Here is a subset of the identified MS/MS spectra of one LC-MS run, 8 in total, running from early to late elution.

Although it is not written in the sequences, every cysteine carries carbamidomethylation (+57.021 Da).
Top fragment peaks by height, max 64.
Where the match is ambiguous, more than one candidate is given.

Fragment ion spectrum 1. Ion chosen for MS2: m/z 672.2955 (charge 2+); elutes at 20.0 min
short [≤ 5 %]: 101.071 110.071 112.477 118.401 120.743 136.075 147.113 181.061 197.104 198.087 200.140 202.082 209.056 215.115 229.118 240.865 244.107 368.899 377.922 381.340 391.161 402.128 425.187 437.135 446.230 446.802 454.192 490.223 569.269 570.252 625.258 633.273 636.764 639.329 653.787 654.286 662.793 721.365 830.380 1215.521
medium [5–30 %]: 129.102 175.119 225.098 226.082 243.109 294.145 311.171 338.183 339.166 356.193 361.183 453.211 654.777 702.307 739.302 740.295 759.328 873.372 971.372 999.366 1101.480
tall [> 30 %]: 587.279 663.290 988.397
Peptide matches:
#1 QNIDNGDPEGER | very strong
What each peak is:
101.071	a1
175.119	y1
215.115	a2
225.098	b2-H2O
226.082	b2-NH3
229.118	internal ID
243.109	b2
338.183	b3-H2O
339.166	b3-NH3
356.193	b3
361.183	y3
402.128	internal DNGD
453.211	b4-H2O
454.192	b4-NH3
490.223	y4
569.269	y5-H2O
570.252	y5-NH3
587.279	y5
625.258	b6-NH3
663.290	precursor-H2O++
702.307	y6
739.302	b7-H2O
759.328	y7
873.372	y8
971.372	y9-NH3
988.397	y9
1101.480	y10
1215.521	y11

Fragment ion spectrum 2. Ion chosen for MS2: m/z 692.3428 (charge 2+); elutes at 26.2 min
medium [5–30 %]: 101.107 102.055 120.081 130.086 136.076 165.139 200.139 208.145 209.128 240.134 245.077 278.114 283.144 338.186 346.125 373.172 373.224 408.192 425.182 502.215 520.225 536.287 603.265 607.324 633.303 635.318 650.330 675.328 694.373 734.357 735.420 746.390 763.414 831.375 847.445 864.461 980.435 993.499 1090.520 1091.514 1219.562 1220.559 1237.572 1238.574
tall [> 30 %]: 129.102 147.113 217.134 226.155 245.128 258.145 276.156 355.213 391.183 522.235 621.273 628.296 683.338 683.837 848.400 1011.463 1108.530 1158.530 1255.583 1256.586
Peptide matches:
#1 KPFYNITEDEK | very strong
What each peak is:
101.107	a1
102.055	imm E
120.081	imm F
129.102	y1-H2O
130.086	y1-NH3
136.076	imm Y
147.113	y1
208.145	b2-H2O
209.128	b2-NH3
217.134	internal PF-CO
226.155	b2
245.077	internal ED
245.128	internal PF
258.145	y2-H2O
276.156	y2
278.114	internal YN
346.125	internal TED
355.213	b3-H2O
373.172	y3-H2O
373.224	b3
391.183	y3
408.192	internal PFY
425.182	internal FYN
502.215	y4-H2O
520.225	y4
522.235	internal PFYN
536.287	b4
603.265	y5-H2O
621.273	y5
628.296	y10++
633.303	b5-NH3
635.318	internal PFYNI
650.330	b5
683.338	precursor-H2O++
683.837	precursor-NH3++
734.357	y6
735.420	a6
746.390	b6-NH3
763.414	b6
831.375	y7-NH3
848.400	y7
864.461	b7
993.499	b8
1011.463	y8
1090.520	b9-H2O
1091.514	b9-NH3
1108.530	b9
1158.530	y9
1219.562	b10-H2O
1220.559	b10-H2O 13C
1237.572	b10
1238.574	b10 13C
1255.583	y10
1256.586	y10 13C

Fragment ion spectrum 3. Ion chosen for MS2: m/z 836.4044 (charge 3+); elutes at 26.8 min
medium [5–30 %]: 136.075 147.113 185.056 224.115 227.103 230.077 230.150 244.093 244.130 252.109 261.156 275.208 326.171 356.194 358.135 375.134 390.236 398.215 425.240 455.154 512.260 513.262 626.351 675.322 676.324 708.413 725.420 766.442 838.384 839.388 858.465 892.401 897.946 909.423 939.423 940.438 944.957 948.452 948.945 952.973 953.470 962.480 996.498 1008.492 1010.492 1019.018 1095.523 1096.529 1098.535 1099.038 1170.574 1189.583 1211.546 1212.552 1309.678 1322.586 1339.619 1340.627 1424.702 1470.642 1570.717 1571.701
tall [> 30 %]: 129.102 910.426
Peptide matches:
#1 DNQNIQIEQDGQKDDYTLNKK | strong
What each peak is:
129.102	y1-H2O
136.075	imm Y
147.113	y1
230.077	b2
275.208	y2
358.135	b3
455.154	b4-NH3
766.442	y6
897.946	y15++
952.973	y16-H2O++
953.470	y16-NH3++
996.498	y8
1309.678	y11
1424.702	y12

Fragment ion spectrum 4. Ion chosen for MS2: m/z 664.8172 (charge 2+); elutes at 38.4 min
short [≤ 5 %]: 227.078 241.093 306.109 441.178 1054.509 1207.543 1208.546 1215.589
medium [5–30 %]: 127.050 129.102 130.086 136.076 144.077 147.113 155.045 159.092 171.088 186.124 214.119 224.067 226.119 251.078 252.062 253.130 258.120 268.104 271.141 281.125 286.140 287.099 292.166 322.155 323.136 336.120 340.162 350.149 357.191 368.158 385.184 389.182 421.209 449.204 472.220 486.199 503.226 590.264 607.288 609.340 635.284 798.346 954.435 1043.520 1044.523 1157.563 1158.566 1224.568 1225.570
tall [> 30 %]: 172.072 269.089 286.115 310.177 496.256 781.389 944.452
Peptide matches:
#1 NGNVYDGLWYK | very strong
What each peak is:
129.102	y1-H2O
130.086	y1-NH3
136.076	imm Y
144.077	a2
147.113	y1
155.045	b2-NH3
159.092	imm W
172.072	b2
186.124	internal NV-CO
214.119	internal NV
258.120	a3
268.104	b3-H2O
269.089	b3-NH3
271.141	internal GNV
286.115	b3
286.140	internal DGL
292.166	y2-H2O
310.177	y2
322.155	internal WY-CO
336.120	internal YDG
350.149	internal WY
357.191	a4
368.158	b4-NH3
385.184	b4
449.204	internal YDGL
472.220	internal DGLW
496.256	y3
609.340	y4
781.389	y6
944.452	y7
1043.520	y8
1044.523	y8 13C
1157.563	y9
1158.566	y9 13C

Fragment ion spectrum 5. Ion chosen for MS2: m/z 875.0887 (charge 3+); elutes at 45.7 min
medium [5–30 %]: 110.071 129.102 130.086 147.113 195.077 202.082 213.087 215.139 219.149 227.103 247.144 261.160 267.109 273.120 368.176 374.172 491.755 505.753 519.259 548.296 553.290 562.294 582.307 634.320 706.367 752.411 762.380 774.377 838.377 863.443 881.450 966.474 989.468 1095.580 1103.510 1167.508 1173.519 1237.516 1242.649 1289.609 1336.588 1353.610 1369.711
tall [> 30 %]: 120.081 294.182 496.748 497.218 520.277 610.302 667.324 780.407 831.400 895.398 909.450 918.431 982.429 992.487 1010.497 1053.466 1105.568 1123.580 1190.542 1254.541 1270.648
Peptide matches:
#1 VMHELGIETLFVSNASGGM[Oxidation]NPEFK | very strong
What each peak is:
110.071	imm H
120.081	imm F
129.102	y1-H2O
130.086	y1-NH3
147.113	y1
202.082	internal SN
215.139	internal TL
219.149	internal FV-CO
227.103	internal PE
247.144	internal FV
261.160	internal LF
267.109	internal HE
273.120	internal SNA
294.182	y2
368.176	b3
374.172	internal PEF
496.748	b9-H2O++
497.218	b4
505.753	b9++
520.277	y4
553.290	b10-H2O++
562.294	b10++
582.307	a5
610.302	b5
634.320	y5
667.324	b6
752.411	a7
774.377	y7-CH4SO
780.407	b7
831.400	y8-CH4SO
838.377	y7
881.450	a8
895.398	y8
909.450	b8
918.431	y9-CH4SO
982.429	y9
989.468	y10-CH4SO
992.487	b9-H2O
1010.497	b9
1053.466	y10
1095.580	a10
1103.510	y11-CH4SO
1105.568	b10-H2O
1123.580	b10
1167.508	y11
1190.542	y12-CH4SO
1237.516	y12-NH3
1242.649	a11
1254.541	y12
1270.648	b11
1289.609	y13-CH4SO
1336.588	y13-NH3
1353.610	y13
1369.711	b12

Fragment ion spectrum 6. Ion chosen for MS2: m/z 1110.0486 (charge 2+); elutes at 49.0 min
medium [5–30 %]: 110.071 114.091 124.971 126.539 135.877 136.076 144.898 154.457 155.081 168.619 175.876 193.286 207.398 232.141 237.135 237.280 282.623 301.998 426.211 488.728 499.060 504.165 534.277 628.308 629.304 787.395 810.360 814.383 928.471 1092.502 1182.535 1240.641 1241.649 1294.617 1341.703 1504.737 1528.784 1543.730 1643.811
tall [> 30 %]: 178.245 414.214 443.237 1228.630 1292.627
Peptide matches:
#1 LYHVDWIPTM[Oxidation]YLIDPNGR | strong
What each peak is:
110.071	imm H
136.076	imm Y
232.141	y2
237.135	internal HV
414.214	b3
426.211	y4-NH3
443.237	y4
628.308	b5
787.395	y13-H2O++
814.383	b6
1228.630	y11-CH4SO
1292.627	y11

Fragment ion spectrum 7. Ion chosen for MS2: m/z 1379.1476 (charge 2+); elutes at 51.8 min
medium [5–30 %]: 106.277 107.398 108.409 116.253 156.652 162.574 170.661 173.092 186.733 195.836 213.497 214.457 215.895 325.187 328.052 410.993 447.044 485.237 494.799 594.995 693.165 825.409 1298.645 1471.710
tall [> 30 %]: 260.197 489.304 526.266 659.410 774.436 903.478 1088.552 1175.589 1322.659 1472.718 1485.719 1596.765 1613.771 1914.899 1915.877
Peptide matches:
#1 TALGAENSVDWQYFSNAEDAVTQLK | very strong
What each peak is:
173.092	b2
260.197	y2
325.187	b4-H2O
489.304	y4
659.410	y6
774.436	y7
825.409	b9-H2O
903.478	y8
1088.552	y10
1175.589	y11
1322.659	y12
1485.719	y13
1596.765	y14-NH3
1613.771	y14
1914.899	y16

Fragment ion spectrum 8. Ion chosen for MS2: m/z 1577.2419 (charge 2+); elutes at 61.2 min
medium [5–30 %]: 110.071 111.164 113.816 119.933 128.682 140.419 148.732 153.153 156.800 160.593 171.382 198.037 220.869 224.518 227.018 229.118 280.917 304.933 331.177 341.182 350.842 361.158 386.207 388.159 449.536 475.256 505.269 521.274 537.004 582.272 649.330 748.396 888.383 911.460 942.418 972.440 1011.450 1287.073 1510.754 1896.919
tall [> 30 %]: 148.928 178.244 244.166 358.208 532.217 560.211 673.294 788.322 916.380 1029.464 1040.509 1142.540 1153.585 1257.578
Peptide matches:
#1 DGSYHIDQIIDGETVEEVLEYVQYNPK | very strong
What each peak is:
110.071	imm H
229.118	internal ID
244.166	y2
341.182	y3-NH3
358.208	y3
388.159	internal SYH
505.269	internal VLEY
521.274	y4
532.217	a5
560.211	b5
649.330	y5
673.294	b6
748.396	y6
788.322	b7
888.383	a8
911.460	y7
916.380	b8
942.418	b17-H2O++
1011.450	b9-H2O
1029.464	b9
1040.509	y8
1142.540	b10
1153.585	y9
1257.578	b11
1510.754	y12
1896.919	y16

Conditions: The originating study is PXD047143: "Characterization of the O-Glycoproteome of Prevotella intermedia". The sample was taken from Prevotella intermedia ATCC 25611 = DSM 20706. Experimental condition: strain: ATCC 25611. Enzymatic digestion was performed using trypsin. The mass spectrometer was Orbitrap Fusion Lumos.